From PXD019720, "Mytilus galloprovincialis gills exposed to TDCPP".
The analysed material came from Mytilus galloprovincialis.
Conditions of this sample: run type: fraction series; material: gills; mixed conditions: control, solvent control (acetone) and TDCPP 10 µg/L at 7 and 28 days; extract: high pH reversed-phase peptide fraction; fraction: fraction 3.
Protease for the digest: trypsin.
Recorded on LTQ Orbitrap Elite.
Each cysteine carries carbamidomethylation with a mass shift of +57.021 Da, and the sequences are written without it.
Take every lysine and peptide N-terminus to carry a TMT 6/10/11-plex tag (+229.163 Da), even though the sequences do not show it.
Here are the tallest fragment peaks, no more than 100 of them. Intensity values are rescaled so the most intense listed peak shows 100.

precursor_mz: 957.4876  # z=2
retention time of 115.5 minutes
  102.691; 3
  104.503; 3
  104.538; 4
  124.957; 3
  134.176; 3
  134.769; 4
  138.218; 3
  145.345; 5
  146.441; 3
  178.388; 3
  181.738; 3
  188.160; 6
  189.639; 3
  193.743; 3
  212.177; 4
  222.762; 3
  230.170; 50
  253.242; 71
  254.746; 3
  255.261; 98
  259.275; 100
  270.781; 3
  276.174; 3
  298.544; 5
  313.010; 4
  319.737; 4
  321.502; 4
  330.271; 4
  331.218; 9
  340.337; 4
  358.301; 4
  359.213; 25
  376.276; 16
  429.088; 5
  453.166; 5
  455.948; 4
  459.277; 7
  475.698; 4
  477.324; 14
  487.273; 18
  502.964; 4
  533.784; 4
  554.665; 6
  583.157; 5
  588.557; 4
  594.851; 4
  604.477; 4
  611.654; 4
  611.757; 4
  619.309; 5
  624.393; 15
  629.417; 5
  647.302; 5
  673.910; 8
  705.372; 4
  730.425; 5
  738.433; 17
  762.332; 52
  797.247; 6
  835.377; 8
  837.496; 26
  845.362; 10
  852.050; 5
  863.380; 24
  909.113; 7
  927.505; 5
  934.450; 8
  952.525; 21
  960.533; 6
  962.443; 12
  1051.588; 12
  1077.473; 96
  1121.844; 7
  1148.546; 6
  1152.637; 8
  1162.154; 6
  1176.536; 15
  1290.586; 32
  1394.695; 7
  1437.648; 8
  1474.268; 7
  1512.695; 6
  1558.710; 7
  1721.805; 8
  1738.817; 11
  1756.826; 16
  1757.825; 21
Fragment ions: y1+ +K 376.28, y2+ +T 477.32, y3+ +F 624.39, y4+ +N 738.43, y5+ +V 837.50, y6+ +D 952.53, y7+ +V 1051.59, y8+ +T 1152.64, b1+ +E 359.21, b2+ +Q 487.27, b3+ +C 647.30, b4+ +D 762.33, b5+ +T 863.38, b6+ +V 962.44, b7+ +D 1077.47, b8+ +V 1176.54, b9+ +N 1290.59, b10+ +F 1437.65, b5-H2O+ 845.36, a1+ 331.22, a2+ 459.28, a3+ 619.31, a5+ 835.38, a6+ 934.45, a8+ 1148.55, whole tag 230.17
What it could be:
  EQCDTVDVNFTK (confidence 99%)
Chemical formula: C76[13C]8H134N18[15N]2O28S
Calculated monoisotopic mass: 1912.9606 Da
Precursor error: +0.0 ppm
Matched intensity: 48%
Bonds covered: 11 of 11
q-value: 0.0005
From protein: Tektin (MGAL_10B089700, A0A8B6FPY5)